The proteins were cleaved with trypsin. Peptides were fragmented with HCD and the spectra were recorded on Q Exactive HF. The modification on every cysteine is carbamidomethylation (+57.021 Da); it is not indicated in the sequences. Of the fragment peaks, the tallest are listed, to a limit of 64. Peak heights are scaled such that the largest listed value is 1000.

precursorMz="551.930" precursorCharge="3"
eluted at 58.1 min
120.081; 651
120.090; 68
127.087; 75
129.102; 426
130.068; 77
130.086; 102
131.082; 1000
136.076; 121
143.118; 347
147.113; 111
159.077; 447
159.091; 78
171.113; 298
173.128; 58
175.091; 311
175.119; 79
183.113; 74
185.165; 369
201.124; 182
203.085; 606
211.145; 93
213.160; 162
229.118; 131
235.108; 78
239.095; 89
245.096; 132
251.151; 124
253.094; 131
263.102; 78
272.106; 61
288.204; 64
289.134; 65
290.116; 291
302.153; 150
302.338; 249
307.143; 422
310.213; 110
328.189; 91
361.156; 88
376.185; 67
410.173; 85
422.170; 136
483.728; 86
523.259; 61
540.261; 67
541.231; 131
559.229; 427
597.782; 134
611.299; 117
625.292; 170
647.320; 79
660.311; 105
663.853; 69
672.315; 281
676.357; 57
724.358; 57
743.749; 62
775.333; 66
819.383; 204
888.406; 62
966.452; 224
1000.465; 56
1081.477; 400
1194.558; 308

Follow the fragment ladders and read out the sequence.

At charge 3+, a precursor m/z of 551.930 gives a neutral mass of 1652.768 Da.

y ions read from the C-terminal end; the starting point is water plus a proton (19.018):
y1 147.113: +128.095 = K
y2 307.143: +160.030 = C(+57.02)
y3 422.170: +115.027 = D
y4 559.229: +137.059 = H
y5 672.315: +113.086 = L/I
y6 819.383: +147.068 = F
y7 966.452: +147.069 = F
y8 1081.477: +115.025 = D
y9 1194.558: +113.081 = L/I
Last y -> MH+ (whole peptide): 459.22 = a gap, not read here

The b ions, taken from the N-terminus, build up from a proton (1.007):
b2 159.077: +158.070 = maybe A + S, or G + T; order not shown
b3 290.116: +131.039 = M
b4 361.156: +71.040 = A

From b 361.156, y 1194.558 and the neutral mass: 99.07 = V

Together the steps give (158.070 Da)MAVLDFFLHDCK, with each open stretch written as its mass. L is written for L/I.

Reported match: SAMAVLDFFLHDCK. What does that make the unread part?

158.070 = SA (calculated 158.069)
The whole peptide comes to 1652.769 Da, against 1652.768 measured.

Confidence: confident
Assignments: y1 +K at 147.113; y2 +C at 307.143; y3 +D at 422.170; y4 +H at 559.229; y5 +L at 672.315; y6 +F at 819.383; y7 +F at 966.452; y7²⁺ at 483.728; y8 +D at 1081.477; y9 +L at 1194.558; y9²⁺ at 597.782; y10²⁺ +V at 647.320; b2 +SA at 159.077; b3 +M at 290.116; b4 +A at 361.156; y1-H2O at 129.102; y1-NH3 at 130.086; y2-H2O at 289.134; b3-H2O at 272.106; a2 at 131.082; int. AV-CO at 143.118; int. AV at 171.113; int. AM-CO at 175.091; int. VL-CO at 185.165; int. LD-CO at 201.124; int. AM at 203.085; int. VL at 213.160; int. LD at 229.118; int. DF-CO at 235.108; int. LH at 251.151; int. HD at 253.094; int. DF at 263.102; int. MAV at 302.153; int. VLD at 328.189; int. LDF at 376.185; int. DFF at 410.173; int. LDFF at 523.259; F immonium at 120.081